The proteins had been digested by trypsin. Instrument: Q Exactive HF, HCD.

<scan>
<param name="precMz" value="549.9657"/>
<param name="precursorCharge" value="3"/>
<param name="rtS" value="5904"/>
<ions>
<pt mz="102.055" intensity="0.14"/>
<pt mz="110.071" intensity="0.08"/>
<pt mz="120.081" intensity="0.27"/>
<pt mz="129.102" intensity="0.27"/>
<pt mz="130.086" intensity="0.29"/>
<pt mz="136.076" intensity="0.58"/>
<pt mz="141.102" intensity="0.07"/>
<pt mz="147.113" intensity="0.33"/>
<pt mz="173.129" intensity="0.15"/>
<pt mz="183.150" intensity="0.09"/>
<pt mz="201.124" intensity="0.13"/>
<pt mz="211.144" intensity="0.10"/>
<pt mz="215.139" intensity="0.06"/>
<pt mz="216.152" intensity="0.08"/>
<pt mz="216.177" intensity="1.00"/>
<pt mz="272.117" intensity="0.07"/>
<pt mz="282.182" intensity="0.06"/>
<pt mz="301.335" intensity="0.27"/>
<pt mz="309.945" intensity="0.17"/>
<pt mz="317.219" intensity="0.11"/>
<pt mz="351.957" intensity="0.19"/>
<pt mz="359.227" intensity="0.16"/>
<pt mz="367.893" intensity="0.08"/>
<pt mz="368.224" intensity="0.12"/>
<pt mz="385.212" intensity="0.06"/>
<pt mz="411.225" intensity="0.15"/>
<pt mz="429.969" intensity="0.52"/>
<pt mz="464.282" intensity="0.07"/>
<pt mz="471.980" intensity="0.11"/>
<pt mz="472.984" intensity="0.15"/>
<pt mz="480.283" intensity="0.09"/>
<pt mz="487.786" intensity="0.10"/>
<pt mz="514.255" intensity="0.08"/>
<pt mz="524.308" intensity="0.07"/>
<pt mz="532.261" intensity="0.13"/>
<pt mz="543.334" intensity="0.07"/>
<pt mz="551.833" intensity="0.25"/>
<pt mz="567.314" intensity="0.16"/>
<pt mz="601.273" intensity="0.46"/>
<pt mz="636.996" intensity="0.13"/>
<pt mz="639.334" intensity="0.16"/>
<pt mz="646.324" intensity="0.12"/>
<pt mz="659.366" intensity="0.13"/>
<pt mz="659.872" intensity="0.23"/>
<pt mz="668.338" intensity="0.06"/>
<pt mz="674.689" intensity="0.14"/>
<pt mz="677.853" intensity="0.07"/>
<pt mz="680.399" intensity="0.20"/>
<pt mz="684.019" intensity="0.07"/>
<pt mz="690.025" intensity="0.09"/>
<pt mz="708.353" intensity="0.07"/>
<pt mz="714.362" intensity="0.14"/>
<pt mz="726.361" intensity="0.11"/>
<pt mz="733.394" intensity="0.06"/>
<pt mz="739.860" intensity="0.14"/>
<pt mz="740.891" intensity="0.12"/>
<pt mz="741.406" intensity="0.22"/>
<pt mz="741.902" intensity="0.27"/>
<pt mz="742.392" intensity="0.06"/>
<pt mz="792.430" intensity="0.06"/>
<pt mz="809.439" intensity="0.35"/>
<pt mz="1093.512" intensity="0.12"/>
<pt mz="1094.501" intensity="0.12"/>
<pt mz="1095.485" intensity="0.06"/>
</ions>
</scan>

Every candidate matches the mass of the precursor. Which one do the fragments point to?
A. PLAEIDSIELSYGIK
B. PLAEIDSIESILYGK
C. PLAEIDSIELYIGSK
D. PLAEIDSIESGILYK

Choose A, PLAEIDSIELSYGIK.

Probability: 0.99
Fragment annotation: 102.055 = E immonium, 129.102 = y1-H2O, 130.086 = y1-NH3, 136.076 = Y immonium, 147.113 = y1, 183.150 = a2, 211.144 = b2, 282.182 = b3, 317.219 = y3, 411.225 = b4, 480.283 = y4, 524.308 = b5, 567.314 = y5, 639.334 = b6, 680.399 = y6, 708.353 = b7-H2O, 726.361 = b7, 809.439 = y7